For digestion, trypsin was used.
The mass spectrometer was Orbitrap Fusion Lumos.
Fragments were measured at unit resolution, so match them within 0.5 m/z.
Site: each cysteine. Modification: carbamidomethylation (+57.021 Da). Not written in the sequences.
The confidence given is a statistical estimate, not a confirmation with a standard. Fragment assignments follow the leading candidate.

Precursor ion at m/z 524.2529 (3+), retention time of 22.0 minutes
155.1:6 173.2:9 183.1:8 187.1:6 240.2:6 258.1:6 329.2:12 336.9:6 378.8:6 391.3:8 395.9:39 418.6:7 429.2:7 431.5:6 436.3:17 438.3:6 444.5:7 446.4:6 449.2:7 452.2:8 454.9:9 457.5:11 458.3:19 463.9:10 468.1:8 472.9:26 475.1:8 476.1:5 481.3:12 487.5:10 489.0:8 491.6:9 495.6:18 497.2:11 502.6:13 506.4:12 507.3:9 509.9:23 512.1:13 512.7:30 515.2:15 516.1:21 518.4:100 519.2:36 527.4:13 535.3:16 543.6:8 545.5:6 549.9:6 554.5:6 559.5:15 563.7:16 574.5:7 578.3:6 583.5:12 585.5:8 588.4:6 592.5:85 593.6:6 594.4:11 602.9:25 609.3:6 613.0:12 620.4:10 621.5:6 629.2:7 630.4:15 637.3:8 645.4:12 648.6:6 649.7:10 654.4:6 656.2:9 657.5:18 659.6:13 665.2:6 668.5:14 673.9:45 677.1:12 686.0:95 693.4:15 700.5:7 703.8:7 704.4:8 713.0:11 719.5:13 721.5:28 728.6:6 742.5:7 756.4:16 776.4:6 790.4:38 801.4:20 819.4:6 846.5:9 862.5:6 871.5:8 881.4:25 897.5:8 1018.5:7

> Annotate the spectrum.
436.3	y4
535.3	y5 +V
897.5	y8 +PQH
449.2	y8²⁺
527.4	y9²⁺ +R
592.5	y10²⁺ +M
395.9	y10³⁺
657.5	y11²⁺ +E
686.0	y12²⁺ +G
721.5	y13²⁺ +A
258.1	b3 +EAG
654.4	y6-H2O
183.1	b2-H2O
240.2	b3-H2O
1018.5	b9-H2O
509.9	b9-H2O²⁺
559.5	b10-H2O²⁺
668.5	b12-H2O²⁺
173.2	a2

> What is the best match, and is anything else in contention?
EAGEMRPQHVSMAK (prob. 99%)

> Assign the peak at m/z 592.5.
The signal at m/z 592.5 is annotated y10²⁺: the last 10 residues (MRPQHVSMAK), charge 2+.

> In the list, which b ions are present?
b3.

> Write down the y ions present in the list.
y4, y5, y8, y9, y10, y11, y12 and y13.